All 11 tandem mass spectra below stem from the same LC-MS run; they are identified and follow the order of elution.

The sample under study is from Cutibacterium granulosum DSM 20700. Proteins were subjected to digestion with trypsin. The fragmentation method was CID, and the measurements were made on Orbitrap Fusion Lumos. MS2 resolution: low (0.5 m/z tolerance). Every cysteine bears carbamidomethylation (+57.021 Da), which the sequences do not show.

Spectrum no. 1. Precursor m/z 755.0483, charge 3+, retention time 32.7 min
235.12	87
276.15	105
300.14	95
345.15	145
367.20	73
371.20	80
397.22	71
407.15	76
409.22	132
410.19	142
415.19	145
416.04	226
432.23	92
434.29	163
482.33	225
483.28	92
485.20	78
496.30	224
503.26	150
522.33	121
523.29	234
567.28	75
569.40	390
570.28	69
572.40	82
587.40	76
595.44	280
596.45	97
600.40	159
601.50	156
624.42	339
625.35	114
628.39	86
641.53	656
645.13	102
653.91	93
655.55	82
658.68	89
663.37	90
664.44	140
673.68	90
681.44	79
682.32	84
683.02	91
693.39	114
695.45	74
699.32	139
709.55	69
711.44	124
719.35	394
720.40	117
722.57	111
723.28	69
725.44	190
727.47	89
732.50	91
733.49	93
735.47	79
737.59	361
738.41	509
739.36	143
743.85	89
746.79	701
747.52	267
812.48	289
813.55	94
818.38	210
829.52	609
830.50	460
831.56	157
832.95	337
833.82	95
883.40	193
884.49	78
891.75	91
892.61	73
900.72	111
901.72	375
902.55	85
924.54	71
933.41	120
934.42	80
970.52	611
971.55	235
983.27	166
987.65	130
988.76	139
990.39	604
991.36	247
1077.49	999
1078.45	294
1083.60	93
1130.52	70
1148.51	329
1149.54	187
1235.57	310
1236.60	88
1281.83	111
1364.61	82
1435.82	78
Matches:
1. VSIYHCGMTVQSAPHLGHIR (prob. 99%)
Explained intensity: 19%
Bonds covered: 13 of 19
Taxon: Cutibacterium granulosum
Residues whose order the peaks leave open: V1-S2, Y4-H5, C6-G7, T9-V10, G17-H18, I19-R20
Ions assigned: 482.33 -> y4+ | 595.44 -> y5+ | 732.50 -> y6+ | 829.52 -> y7+ | 987.65 -> y9+ | 658.68 -> y12++ | 655.55 -> y17+++ | 693.39 -> y18+++ | 300.14 -> b3+ | 600.40 -> b5+ | 409.22 -> b7++ | 1148.51 -> b10+ | 682.32 -> b12++ | 891.75 -> b16++ | 988.76 -> b18++ | 407.15 -> y3-H2O+ | 812.48 -> y7-NH3+ | 1130.52 -> b10-H2O+ | 483.28 -> y4+ isotope | 596.45 -> y5+ isotope | 813.55 -> y7-NH3+ isotope | 1149.54 -> b10+ isotope

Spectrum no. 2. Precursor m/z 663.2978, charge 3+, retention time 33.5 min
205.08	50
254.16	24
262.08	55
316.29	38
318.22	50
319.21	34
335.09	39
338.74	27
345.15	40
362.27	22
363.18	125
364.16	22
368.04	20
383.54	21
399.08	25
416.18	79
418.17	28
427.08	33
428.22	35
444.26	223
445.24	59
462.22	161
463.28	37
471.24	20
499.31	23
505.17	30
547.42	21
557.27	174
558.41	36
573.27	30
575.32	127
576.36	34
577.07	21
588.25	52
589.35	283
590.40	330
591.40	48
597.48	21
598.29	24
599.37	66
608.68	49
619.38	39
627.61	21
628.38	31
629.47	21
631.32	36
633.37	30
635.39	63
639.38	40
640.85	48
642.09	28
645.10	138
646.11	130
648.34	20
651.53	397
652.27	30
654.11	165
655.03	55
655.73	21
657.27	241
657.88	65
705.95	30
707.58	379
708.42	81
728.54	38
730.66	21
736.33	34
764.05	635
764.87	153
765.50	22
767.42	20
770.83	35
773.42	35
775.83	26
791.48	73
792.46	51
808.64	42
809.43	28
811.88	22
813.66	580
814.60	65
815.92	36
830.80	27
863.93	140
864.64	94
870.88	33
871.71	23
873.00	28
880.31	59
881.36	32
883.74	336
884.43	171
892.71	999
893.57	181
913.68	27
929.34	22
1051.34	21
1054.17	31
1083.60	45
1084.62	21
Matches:
1. GFGTVIPHPCQECSGEGR (prob. 99%)
Explained intensity: 50%
Bonds covered: 8 of 17
Taxon: Cutibacterium granulosum
Residues whose order the peaks leave open: G1-F2, P7-H8, P9-C13, G15-R18
Ions assigned: 418.17 -> y4+ | 505.17 -> y5+ | 590.40 -> y10++ | 707.58 -> y12++ | 764.05 -> y13++ | 813.66 -> y14++ | 863.93 -> y15++ | 892.71 -> y16++ | 205.08 -> b2+ | 262.08 -> b3+ | 363.18 -> b4+ | 462.22 -> b5+ | 575.32 -> b6+ | 648.34 -> y6-NH3+ | 444.26 -> b5-H2O+ | 557.27 -> b6-H2O+ | 657.27 -> parent-H2O+++ | 364.16 -> b4+ isotope | 445.24 -> b5-H2O+ isotope | 463.28 -> b5+ isotope | 558.41 -> b6-H2O+ isotope | 576.36 -> b6+ isotope

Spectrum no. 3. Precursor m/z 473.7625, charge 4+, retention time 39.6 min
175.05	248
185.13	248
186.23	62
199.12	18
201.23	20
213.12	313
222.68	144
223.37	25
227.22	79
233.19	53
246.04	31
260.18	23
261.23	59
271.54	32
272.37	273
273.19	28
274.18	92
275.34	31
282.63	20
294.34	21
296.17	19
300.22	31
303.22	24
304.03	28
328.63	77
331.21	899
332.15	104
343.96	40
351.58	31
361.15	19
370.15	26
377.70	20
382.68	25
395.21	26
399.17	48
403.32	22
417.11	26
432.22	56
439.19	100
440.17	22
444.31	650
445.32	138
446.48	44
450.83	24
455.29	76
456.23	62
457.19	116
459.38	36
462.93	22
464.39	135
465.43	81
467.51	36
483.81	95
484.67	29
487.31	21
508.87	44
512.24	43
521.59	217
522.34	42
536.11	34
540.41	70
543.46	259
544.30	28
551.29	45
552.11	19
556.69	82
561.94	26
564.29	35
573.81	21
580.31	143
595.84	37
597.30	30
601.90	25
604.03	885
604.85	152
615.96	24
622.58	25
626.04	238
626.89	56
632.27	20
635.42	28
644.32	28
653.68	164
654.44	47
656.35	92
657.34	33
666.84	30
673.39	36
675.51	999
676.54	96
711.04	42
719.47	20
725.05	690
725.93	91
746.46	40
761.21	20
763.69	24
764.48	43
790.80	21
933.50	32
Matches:
1. DTSLKVPHGEEGVVIGVR (prob. 99%)
Explained intensity: 50%
Bonds covered: 9 of 17
Taxon: Cutibacterium granulosum
Residues whose order the peaks leave open: D1-S3, L4-V6, P7-E11
Ions assigned: 175.05 -> y1+ | 274.18 -> y2+ | 331.21 -> y3+ | 444.31 -> y4+ | 222.68 -> y4++ | 543.46 -> y5+ | 272.37 -> y5++ | 304.03 -> b3+ | 644.32 -> b6+ | 597.30 -> b11++ | 626.04 -> b12++ | 675.51 -> b13++ | 725.05 -> b14++ | 483.81 -> b14+++ | 521.59 -> b15+++ | 399.17 -> b4-H2O+ | 445.32 -> y4+ isotope | 544.30 -> y5+ isotope

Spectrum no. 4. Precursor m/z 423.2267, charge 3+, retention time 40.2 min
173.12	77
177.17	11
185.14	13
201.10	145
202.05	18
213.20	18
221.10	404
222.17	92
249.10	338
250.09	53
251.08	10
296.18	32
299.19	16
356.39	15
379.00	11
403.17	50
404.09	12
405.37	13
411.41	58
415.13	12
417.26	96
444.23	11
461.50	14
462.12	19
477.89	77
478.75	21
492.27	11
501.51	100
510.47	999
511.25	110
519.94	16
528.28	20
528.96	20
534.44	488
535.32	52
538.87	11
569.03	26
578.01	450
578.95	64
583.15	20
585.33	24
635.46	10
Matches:
1. ISIDELHDAVR (prob. 95%)
Explained intensity: 32%
Bonds covered: 3 of 10
Residues whose order the peaks leave open: D4-R11
Ions assigned: 477.89 -> y8++ | 534.44 -> y9++ | 578.01 -> y10++ | 201.10 -> b2+ | 296.18 -> b3-H2O+ | 417.26 -> parent-H2O+++

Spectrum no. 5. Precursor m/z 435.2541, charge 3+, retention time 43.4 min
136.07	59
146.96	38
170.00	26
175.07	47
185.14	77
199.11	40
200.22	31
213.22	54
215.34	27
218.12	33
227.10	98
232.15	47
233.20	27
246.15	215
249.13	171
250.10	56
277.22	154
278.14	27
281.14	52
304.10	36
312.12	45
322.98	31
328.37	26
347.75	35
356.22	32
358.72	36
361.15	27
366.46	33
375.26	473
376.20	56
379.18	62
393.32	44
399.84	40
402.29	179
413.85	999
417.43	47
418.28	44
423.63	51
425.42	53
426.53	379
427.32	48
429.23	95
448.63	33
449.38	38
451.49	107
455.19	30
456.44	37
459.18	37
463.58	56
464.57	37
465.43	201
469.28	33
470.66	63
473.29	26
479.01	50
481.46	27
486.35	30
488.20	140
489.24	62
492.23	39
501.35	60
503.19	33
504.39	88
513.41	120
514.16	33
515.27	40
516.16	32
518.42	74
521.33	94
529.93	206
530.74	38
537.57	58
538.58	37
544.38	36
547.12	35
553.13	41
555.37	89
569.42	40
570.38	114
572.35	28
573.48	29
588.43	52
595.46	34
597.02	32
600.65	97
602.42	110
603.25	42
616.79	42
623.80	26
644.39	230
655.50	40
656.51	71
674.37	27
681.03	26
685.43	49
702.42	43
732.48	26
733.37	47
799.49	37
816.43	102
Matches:
1. AKLIEFNIEAR (prob. 90%)
Explained intensity: 25%
Bonds covered: 6 of 10
Taxon: Cutibacterium granulosum
Residues whose order the peaks leave open: A1-E5
Ions assigned: 175.07 -> y1+ | 246.15 -> y2+ | 375.26 -> y3+ | 488.20 -> y4+ | 602.42 -> y5+ | 555.37 -> b5+ | 702.42 -> b6+ | 816.43 -> b7+ | 465.43 -> b8++ | 529.93 -> b9++ | 429.23 -> parent-H2O+++ | 376.20 -> y3+ isotope | 489.24 -> y4+ isotope | 603.25 -> y5+ isotope

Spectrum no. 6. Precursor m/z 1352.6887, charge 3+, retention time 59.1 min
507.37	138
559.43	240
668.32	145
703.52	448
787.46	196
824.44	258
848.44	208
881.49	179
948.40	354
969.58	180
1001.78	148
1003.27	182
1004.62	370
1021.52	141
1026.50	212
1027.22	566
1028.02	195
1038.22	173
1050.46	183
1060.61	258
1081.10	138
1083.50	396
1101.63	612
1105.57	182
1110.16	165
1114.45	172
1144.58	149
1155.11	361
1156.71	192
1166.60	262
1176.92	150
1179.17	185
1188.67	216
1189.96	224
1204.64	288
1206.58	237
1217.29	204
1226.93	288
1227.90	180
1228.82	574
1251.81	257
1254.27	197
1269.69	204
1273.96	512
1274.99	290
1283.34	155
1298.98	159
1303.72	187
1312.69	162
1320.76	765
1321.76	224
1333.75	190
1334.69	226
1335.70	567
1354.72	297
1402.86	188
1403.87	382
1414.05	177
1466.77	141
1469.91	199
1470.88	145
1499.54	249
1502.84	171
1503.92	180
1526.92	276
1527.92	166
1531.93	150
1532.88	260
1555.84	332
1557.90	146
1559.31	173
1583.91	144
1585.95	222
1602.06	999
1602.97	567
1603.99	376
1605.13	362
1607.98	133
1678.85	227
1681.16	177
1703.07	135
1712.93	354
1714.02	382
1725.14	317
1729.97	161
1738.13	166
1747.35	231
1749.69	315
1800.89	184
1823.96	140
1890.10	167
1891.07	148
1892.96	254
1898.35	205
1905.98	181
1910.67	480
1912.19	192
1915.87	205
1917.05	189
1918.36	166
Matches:
1. VHPGTVQEVLGSQGITVGEHDSVQPALNSDVSDGSVITVK (prob. 90%)
Explained intensity: 33%
Bonds covered: 14 of 39
Taxon: Cutibacterium granulosum
Residues whose order the peaks leave open: V1-H2, P3-E8, V9-L10, G11-S12, Q13-I15, T16-V17, G18-V23, P25-L27, S29-D30, V31-D33, G34-S35, V36-T38, V39-K40
Ions assigned: 559.43 -> y5+ | 703.52 -> y7+ | 1004.62 -> y10+ | 1206.58 -> y12+ | 1320.76 -> y13+ | 1602.06 -> y16+ | 1729.97 -> y17+ | 1910.67 -> y38++ | 848.44 -> b8+ | 1060.61 -> b10+ | 1204.64 -> b12+ | 1502.84 -> b15+ | 1703.07 -> b17+ | 1526.92 -> b30++ | 1749.69 -> b35++ | 1905.98 -> b38++ | 1101.63 -> y11-H2O+ | 1188.67 -> y12-H2O+ | 1583.91 -> y16-H2O+ | 1712.93 -> y17-NH3+ | 1585.95 -> b16-H2O+ | 1321.76 -> y13+ isotope | 1503.92 -> b15+ isotope | 1602.97 -> y16+ isotope | 1714.02 -> y17-NH3+ isotope

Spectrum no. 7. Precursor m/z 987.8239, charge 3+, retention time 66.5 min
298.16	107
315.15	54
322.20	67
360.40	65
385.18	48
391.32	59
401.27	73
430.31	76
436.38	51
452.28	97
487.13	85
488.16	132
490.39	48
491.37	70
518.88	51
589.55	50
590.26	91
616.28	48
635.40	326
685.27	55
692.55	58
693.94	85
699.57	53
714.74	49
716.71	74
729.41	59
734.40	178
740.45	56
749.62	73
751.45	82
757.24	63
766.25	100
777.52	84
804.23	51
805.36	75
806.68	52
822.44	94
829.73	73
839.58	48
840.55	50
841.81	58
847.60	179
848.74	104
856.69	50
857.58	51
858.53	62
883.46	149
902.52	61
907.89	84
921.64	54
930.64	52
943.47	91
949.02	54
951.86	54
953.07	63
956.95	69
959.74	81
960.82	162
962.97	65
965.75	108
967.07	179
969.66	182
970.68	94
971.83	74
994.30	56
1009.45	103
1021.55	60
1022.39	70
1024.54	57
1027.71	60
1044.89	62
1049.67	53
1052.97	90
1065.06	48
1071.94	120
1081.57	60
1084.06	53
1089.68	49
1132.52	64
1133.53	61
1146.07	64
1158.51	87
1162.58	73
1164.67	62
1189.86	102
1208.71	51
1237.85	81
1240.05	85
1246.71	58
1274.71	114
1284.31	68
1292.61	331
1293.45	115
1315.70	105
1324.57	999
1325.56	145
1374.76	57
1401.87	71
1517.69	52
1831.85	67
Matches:
1. WKPM[Oxidation]IEEISGLTEGQDFHLVFSPER (prob. 99%)
Explained intensity: 31%
Bonds covered: 11 of 24
Taxon: Cutibacterium granulosum
Residues whose order the peaks leave open: W1-K2, P3-E7, I8-S9, G10-T12, D16-H18, S22-R25
Ions assigned: 488.16 -> y4+ | 635.40 -> y5+ | 734.40 -> y6+ | 847.60 -> y7+ | 1246.71 -> y10+ | 1374.76 -> y11+ | 1831.85 -> y16+ | 1324.57 -> y23++ | 883.46 -> y23+++ | 315.15 -> b2+ | 930.64 -> b7+ | 1401.87 -> b12+ | 766.25 -> b13++ | 858.53 -> b15++ | 1237.85 -> b21++ | 822.44 -> y14-H2O++ | 298.16 -> b2-NH3+ | 848.74 -> y7+ isotope

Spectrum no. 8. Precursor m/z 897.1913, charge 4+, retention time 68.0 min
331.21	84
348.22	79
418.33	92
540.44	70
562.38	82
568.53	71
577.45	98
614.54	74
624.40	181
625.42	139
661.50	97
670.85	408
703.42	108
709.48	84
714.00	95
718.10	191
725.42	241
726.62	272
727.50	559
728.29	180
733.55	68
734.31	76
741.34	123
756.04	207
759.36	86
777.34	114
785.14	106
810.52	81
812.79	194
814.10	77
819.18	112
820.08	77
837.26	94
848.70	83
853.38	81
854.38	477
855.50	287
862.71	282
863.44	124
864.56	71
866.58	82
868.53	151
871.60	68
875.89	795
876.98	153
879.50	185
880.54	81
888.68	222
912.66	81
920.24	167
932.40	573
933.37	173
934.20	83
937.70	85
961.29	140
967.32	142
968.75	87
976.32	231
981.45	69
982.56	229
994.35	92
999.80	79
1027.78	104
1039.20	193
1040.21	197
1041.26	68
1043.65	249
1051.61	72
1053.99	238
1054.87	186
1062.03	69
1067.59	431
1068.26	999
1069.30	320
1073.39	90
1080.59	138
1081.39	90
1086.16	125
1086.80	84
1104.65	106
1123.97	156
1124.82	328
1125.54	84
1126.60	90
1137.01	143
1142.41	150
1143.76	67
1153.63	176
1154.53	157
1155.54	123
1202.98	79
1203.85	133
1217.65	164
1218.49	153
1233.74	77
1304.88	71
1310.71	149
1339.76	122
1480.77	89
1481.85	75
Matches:
1. GCLQGQDAHSVWIGDVLIRPTAEDIETFESNK (prob. 99%)
Explained intensity: 30%
Bonds covered: 13 of 31
Residues whose order the peaks leave open: G1-L3, Q4-D7, A8-V11, D15-V16, I18-R19, P20-I25, F28-E29, S30-K32
Ions assigned: 348.22 -> y3+ | 624.40 -> y5+ | 725.42 -> y6+ | 854.38 -> y7+ | 1480.77 -> y13+ | 875.89 -> y15++ | 932.40 -> y16++ | 1039.20 -> y18++ | 1067.59 -> y19++ | 1086.16 -> y29+++ | 331.21 -> b3+ | 759.36 -> b7+ | 1153.63 -> b11+ | 577.45 -> b11++ | 1339.76 -> b12+ | 862.71 -> b16++ | 1143.76 -> b21-H2O++ | 741.34 -> b7-H2O+ or y13++ | 967.32 -> b9+ or y8+ | 1123.97 -> y20++ or y30+++ | 855.50 -> y7+ isotope | 1154.53 -> b11+ isotope

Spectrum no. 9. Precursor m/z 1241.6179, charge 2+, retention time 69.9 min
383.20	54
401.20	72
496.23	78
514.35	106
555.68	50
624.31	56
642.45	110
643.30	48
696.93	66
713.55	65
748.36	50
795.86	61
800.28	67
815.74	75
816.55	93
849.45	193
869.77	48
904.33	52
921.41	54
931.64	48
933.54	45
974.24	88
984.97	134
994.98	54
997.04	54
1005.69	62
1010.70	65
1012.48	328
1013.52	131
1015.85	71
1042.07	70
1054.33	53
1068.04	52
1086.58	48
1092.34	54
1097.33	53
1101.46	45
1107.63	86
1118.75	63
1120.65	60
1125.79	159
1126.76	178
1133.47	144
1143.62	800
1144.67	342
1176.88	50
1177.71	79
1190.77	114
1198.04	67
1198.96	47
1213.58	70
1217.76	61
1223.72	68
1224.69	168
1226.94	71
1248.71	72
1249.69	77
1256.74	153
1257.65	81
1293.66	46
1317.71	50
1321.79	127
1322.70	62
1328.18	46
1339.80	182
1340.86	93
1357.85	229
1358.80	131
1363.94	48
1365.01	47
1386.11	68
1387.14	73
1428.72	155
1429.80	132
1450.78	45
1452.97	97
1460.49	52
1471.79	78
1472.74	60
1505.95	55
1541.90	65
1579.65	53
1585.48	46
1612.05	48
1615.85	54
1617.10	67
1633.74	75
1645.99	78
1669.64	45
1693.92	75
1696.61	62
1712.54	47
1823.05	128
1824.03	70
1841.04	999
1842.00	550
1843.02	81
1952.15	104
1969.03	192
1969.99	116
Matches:
1. TIDAIQPSDLATIMYTSGTTGTPK (prob. 90%)
Explained intensity: 60%
Bonds covered: 11 of 23
Residues whose order the peaks leave open: T1-A4, P7-D9, S17-K24
Ions assigned: 748.36 -> y8+ | 849.45 -> y9+ | 1012.48 -> y10+ | 1143.62 -> y11+ | 1256.74 -> y12+ | 1357.85 -> y13+ | 1428.72 -> y14+ | 1541.90 -> y15+ | 1841.04 -> y18+ | 1969.03 -> y19+ | 984.97 -> y19++ | 401.20 -> b4+ | 514.35 -> b5+ | 642.45 -> b6+ | 1125.79 -> b11+ | 1339.80 -> b13+ | 1633.74 -> b15+ | 1823.05 -> y18-H2O+ | 383.20 -> b4-H2O+ | 496.23 -> b5-H2O+ | 624.31 -> b6-H2O+ | 1107.63 -> b11-H2O+ | 1321.79 -> b13-H2O+ | 1452.97 -> b14-H2O+ | 1615.85 -> b15-H2O+ | 1952.15 -> y19-NH3+ or a19+ | 643.30 -> b6+ isotope | 1013.52 -> y10+ isotope | 1144.67 -> y11+ isotope | 1257.65 -> y12+ isotope | 1340.86 -> b13+ isotope | 1358.80 -> y13+ isotope | 1429.80 -> y14+ isotope | 1842.00 -> y18+ isotope | 1969.99 -> y19+ isotope

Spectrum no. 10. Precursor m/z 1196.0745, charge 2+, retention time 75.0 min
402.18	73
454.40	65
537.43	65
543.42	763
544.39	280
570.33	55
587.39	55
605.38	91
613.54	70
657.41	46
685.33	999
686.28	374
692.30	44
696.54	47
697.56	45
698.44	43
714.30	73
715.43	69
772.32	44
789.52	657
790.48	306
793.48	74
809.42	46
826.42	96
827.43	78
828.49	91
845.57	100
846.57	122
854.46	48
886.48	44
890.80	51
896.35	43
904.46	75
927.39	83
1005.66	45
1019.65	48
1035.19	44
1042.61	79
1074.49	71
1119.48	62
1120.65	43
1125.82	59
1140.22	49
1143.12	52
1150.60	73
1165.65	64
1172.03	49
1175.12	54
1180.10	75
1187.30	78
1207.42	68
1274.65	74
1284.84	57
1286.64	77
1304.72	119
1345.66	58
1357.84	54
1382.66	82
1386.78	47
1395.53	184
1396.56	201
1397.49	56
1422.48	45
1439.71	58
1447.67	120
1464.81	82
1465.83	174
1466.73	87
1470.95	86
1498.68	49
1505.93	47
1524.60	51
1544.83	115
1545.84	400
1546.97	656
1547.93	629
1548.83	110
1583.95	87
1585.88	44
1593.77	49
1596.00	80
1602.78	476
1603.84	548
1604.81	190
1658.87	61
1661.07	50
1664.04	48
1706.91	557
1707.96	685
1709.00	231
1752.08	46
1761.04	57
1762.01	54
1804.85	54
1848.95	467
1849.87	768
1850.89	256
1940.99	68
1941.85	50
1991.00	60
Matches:
1. MRNPADIECWLTDMDGVLVR (prob. 99%)
Explained intensity: 48%
Bonds covered: 10 of 19
Taxon: Cutibacterium granulosum
Residues whose order the peaks leave open: M1-N3, P4-A5, W10-L11, M14-D15, G16-R20
Ions assigned: 543.42 -> y5+ | 789.52 -> y7+ | 904.46 -> y8+ | 1005.66 -> y9+ | 1304.72 -> y11+ | 1464.81 -> y12+ | 1593.77 -> y13+ | 1706.91 -> y14+ | 402.18 -> b3+ | 570.33 -> b5+ | 685.33 -> b6+ | 927.39 -> b8+ | 1386.78 -> b11+ | 1602.78 -> b13+ | 1848.95 -> b15+ | 886.48 -> y8-H2O+ | 1286.64 -> y11-H2O+ | 1447.67 -> y12-NH3+ | 1804.85 -> y15-NH3+ | 1585.88 -> b13-NH3+ | 657.41 -> a6+ | 1187.30 -> parent-H2O++ | 544.39 -> y5+ isotope | 686.28 -> b6+ isotope | 790.48 -> y7+ isotope | 1603.84 -> b13+ isotope | 1707.96 -> y14+ isotope

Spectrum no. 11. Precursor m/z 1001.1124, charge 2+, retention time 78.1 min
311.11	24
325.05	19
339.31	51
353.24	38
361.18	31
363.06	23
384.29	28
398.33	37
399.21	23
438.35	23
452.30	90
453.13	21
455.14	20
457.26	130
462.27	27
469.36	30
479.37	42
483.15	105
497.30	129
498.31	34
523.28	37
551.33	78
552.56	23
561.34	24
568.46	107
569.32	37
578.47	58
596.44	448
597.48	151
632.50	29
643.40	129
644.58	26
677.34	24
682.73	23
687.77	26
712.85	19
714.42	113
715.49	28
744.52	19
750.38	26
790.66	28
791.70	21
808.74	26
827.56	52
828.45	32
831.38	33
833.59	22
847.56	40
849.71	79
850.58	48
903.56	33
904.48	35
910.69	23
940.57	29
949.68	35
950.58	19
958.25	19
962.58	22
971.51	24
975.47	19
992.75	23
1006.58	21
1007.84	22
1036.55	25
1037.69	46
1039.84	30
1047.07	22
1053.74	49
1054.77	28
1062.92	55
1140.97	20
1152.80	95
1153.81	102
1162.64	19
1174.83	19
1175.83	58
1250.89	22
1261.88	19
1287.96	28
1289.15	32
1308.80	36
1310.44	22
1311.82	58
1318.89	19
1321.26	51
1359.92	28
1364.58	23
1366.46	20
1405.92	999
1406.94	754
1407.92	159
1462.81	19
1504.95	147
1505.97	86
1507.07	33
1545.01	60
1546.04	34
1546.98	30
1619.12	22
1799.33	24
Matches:
1. VLGGGLVPGVVILLAGEPGVGK (prob. 99%)
Explained intensity: 64%
Bonds covered: 12 of 21
Taxon: Cutibacterium granulosum
Residues whose order the peaks leave open: V1-G5, G16-E17, P18-K22
Ions assigned: 457.26 -> y5+ | 643.40 -> y7+ | 714.42 -> y8+ | 827.56 -> y9+ | 940.57 -> y10+ | 1053.74 -> y11+ | 1152.80 -> y12+ | 1308.80 -> y14+ | 1405.92 -> y15+ | 1504.95 -> y16+ | 384.29 -> b5+ | 497.30 -> b6+ | 596.44 -> b7+ | 750.38 -> b9+ | 849.71 -> b10+ | 1174.83 -> b13+ | 1287.96 -> b14+ | 1545.01 -> b17+ | 479.37 -> b6-H2O+ | 578.47 -> b7-H2O+ | 469.36 -> a6+ | 568.46 -> a7+ | 498.31 -> b6+ isotope | 597.48 -> b7+ isotope | 644.58 -> y7+ isotope | 715.49 -> y8+ isotope | 828.45 -> y9+ isotope | 850.58 -> b10+ isotope | 1054.77 -> y11+ isotope | 1406.94 -> y15+ isotope | 1505.97 -> y16+ isotope | 1546.04 -> b17+ isotope